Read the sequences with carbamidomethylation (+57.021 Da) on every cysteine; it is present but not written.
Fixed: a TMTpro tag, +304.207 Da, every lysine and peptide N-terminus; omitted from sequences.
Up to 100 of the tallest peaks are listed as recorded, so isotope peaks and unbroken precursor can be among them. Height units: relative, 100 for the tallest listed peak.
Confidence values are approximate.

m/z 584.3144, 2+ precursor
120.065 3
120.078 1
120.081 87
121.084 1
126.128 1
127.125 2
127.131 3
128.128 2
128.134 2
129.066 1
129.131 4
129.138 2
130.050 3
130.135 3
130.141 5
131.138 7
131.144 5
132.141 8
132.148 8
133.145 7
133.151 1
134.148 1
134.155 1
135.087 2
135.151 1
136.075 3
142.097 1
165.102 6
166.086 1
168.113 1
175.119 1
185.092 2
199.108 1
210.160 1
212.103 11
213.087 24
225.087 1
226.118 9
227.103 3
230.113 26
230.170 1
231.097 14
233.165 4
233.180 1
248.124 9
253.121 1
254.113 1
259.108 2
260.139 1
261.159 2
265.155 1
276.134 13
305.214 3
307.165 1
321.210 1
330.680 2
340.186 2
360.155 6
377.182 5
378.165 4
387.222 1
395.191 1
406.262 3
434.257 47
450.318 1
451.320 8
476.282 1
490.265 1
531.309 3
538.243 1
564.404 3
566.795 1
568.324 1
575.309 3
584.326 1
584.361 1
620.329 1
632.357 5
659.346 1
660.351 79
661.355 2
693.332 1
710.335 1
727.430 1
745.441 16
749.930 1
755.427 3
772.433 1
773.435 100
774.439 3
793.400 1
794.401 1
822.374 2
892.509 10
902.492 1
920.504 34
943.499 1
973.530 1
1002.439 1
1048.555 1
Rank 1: EPELFQT
How sure: 99%
Modified residues: only the fixed ones; Formula: C47[13C]7H83N9[15N]2O17; Precursor error: -0.1 ppm; Intensity explained: 82%; Bond coverage: 6 of 6; From protein: EH domain-containing protein 1 (Ehd1, Q9WVK4); Residues: 14-20; Protein's organism: Mus musculus; Measured neutral mass: 1166.614 Da; Residues the ladder does not order: none
Fragment assignments:
- y1+, 120.065
- y2+, 248.124
- y3+, 395.191
- b1+, 434.257
- b2+, 531.309
- b3+, 660.351
- b4+, 773.435
- b5+, 920.504
- b6+, 1048.555
- y2-H2O+, 230.113
- y2-NH3+, 231.097
- y3-H2O+, 377.182
- y3-NH3+, 378.165
- y4-H2O+, 490.265
- b4-H2O+, 755.427
- b5-H2O+, 902.492
- a1+, 406.262
- a3+, 632.357
- a4+, 745.441
- a5+, 892.509
- parent-H2O++, 575.309
- int PE-CO, 199.108
- int PE, 227.103
- int LF-CO, 233.165
- int LF, 261.159
- int FQ, 276.134
- int PEL, 340.186
- immonium F, 120.081
- whole tag, 305.214
- reporter ion, 126.128
- reporter ion, 127.125
- reporter ion, 127.131
- reporter ion, 128.128
- reporter ion, 128.134
- reporter ion, 129.131
- reporter ion, 129.138
- reporter ion, 130.135
- reporter ion, 130.141
- reporter ion, 131.138
- reporter ion, 131.144
- reporter ion, 132.141
- reporter ion, 132.148
- reporter ion, 133.145
- reporter ion, 133.151
- reporter ion, 134.148
- reporter ion, 134.155
- reporter ion, 135.151
- immonium F iso1, 121.084
- b3+ iso1, 661.355
- b4+ iso1, 774.439

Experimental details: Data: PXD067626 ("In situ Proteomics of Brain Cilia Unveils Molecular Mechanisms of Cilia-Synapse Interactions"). The sample is from Mus musculus. Experimental condition: extract: streptavidin-enriched biotinylated proteins; fraction: fraction 2. enzyme=trypsin. The spectra were recorded with HCD fragmentation.